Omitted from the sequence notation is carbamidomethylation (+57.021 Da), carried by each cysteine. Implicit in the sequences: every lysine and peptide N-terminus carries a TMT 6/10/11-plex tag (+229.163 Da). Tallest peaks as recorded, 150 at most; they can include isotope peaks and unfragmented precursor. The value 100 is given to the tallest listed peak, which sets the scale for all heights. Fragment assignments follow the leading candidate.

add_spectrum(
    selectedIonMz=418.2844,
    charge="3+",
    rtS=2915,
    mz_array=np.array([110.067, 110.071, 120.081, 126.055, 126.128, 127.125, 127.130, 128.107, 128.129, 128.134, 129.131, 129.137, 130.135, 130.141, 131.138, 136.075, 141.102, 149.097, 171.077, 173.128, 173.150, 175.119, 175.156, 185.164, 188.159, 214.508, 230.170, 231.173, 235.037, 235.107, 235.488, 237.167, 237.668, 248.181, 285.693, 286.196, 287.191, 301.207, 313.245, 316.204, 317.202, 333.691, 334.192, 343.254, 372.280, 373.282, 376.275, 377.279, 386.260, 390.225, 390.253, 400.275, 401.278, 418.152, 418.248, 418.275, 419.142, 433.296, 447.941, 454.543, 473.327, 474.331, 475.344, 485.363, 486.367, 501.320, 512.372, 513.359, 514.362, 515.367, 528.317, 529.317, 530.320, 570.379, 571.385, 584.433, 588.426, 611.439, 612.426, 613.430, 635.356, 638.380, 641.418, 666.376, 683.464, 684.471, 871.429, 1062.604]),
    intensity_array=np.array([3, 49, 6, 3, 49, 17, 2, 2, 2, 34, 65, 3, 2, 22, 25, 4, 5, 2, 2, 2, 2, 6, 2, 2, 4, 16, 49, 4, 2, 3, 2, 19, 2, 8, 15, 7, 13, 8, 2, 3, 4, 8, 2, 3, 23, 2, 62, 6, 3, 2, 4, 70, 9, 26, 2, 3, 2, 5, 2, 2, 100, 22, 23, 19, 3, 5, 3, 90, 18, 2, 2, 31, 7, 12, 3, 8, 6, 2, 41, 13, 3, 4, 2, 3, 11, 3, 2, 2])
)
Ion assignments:
* 376.275 = y1+
* 473.327 = y2+
* 237.167 = y2++
* 570.379 = y3+
* 285.693 = y3++
* 641.418 = y4+
* 287.191 = b1+
* 400.275 = b2+
* 513.359 = b3+
* 612.426 = b4+
* 683.464 = b5+
* 372.280 = a2+
* 485.363 = a3+
* 584.433 = a4+
* 230.170 = intact tag
* 126.128 = reporter
* 127.125 = reporter
* 127.130 = reporter
* 128.129 = reporter
* 128.134 = reporter
* 129.131 = reporter
* 129.137 = reporter
* 130.135 = reporter
* 130.141 = reporter
* 131.138 = reporter
* 231.173 = intact tag isotope
* 237.668 = y2++ isotope
* 286.196 = y3++ isotope
* 373.282 = a2+ isotope
* 377.279 = y1+ isotope
* 401.278 = b2+ isotope
* 474.331 = y2+ isotope
* 486.367 = a3+ isotope
* 514.362 = b3+ isotope
* 515.367 = b3+ 2nd isotope
* 571.385 = y3+ isotope
* 613.430 = b4+ isotope
* 684.471 = b5+ isotope
Best match: GLIVAPPK 0.99
Mods: only the fixed ones
Formula: C54[13C]8H107N11[15N]2O13
Calculated monoisotopic mass: 1251.8320 Da
Matched intensity: 74%
Residues the ladder does not order: none

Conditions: Protein cleavage by trypsin.